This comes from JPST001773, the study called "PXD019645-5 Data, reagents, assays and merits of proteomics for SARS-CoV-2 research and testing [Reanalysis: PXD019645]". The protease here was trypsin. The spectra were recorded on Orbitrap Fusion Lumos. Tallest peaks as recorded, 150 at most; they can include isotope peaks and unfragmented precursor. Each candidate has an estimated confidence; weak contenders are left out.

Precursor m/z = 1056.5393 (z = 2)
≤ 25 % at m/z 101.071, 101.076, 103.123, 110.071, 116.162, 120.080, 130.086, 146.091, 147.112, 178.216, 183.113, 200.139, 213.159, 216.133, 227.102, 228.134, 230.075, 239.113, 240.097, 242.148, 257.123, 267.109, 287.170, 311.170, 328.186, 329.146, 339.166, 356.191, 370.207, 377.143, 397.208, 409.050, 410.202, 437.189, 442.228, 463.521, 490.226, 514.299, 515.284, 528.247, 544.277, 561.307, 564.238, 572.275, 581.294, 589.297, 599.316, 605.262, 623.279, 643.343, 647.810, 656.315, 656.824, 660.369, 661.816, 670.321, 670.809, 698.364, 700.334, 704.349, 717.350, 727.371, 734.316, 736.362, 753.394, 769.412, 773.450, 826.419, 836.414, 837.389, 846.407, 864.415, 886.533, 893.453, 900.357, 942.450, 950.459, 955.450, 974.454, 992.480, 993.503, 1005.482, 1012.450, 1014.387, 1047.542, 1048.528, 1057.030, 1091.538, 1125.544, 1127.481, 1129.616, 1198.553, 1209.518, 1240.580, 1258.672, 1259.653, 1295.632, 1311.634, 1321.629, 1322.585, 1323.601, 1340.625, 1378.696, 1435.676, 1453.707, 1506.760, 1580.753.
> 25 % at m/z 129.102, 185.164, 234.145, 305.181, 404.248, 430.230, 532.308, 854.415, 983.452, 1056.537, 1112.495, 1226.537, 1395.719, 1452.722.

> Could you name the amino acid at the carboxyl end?
K, that is, lysine.

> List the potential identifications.
LVDNFQHEENLLQQVASK - 99%

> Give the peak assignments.
y1 (147.112) | y2 (234.145) | y3 (305.181) | y4 (404.248) | y5 (532.308) | y6 (660.369) | y7 (773.450) | y8 (886.533) | y10 (1129.616) | y11 (1258.672) | y12 (1395.719) | y12^2 (698.364) | y16^2 (950.459) | b2 (213.159) | b3 (328.186) | b4 (442.228) | b5 (589.297) | b6 (717.350) | b7 (854.415) | b8 (983.452) | b9 (1112.495) | b10 (1226.537) | b11^2 (670.321) | b12 (1452.722) | b13 (1580.753) | y1-H2O (129.102) | y1-NH3 (130.086) | y2-H2O (216.133) | y3-H2O (287.170) | y5-H2O (514.299) | y5-NH3 (515.284) | y6-NH3 (643.343) | y12-NH3 (1378.696) | y13-NH3 (1506.760) | y13-H2O^2 (753.394) | b5-NH3 (572.275) | b6-NH3 (700.334) | b7-NH3 (837.389) | b10-NH3 (1209.518) | b10-NH3^2 (605.262) | b11-H2O (1321.629) | b11-NH3 (1322.585) | b12-NH3 (1435.676) | b14-NH3^2 (846.407) | a2 (185.164) | a7 (826.419) | a10 (1198.553) | precursor-H2O^2 (1047.542) | precursor^2 (1056.537) | internal NL-CO (200.139) | internal NL (228.134) | internal DN (230.075) | internal HE-CO (239.113) | internal LQ (242.148) | internal QQ (257.123) | internal HE (267.109) | internal VDN (329.146) | internal QQV (356.191) | internal LQQ (370.207) | internal DNF (377.143) | immonium Q (101.071) | immonium H (110.071) | immonium F (120.080) | precursor^2 M+1 (1057.030)

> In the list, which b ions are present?
b2, b3, b4, b5, b6, b7, b8, b9, b10, b11, b12 and b13.

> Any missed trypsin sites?
No.